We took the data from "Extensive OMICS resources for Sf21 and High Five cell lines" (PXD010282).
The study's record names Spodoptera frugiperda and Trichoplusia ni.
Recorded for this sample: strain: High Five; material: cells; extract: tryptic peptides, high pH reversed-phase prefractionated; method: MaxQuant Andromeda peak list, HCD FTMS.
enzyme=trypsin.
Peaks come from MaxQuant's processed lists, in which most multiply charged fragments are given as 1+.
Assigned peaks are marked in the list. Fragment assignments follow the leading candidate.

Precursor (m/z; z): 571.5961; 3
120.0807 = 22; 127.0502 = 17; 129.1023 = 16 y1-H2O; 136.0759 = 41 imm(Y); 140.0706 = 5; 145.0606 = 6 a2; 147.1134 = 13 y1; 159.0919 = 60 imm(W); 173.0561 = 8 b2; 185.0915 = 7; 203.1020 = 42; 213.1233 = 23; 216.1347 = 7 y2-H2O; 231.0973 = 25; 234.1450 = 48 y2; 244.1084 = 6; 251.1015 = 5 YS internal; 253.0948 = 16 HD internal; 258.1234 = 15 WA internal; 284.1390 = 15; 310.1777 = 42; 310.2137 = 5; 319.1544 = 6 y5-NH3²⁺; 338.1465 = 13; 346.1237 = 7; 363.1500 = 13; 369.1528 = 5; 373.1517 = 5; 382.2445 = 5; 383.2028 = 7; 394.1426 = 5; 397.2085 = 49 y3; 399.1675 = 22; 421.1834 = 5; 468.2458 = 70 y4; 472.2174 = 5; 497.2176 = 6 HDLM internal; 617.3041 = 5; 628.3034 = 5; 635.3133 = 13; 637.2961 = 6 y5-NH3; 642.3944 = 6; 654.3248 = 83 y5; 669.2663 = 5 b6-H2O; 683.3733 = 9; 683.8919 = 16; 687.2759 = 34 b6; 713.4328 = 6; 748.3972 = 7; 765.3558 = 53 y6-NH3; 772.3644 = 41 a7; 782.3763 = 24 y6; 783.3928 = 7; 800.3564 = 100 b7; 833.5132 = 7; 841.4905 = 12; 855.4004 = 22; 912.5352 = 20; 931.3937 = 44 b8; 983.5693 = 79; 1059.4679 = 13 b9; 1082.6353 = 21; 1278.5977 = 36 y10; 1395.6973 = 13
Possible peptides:
1. GDYVHDLMQWAYSK	0.99
Mass error: +0.0 ppm | Matched intensity: 59% | Backbone bonds with an ion: 10 of 13 | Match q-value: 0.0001 | Protein match: Large ribosomal subunit protein mL49 (LOC113503914, A0A7E5WME9) | Organism: Trichoplusia ni | Order taken from the database: G1-D2, Y3-V4, H5-D6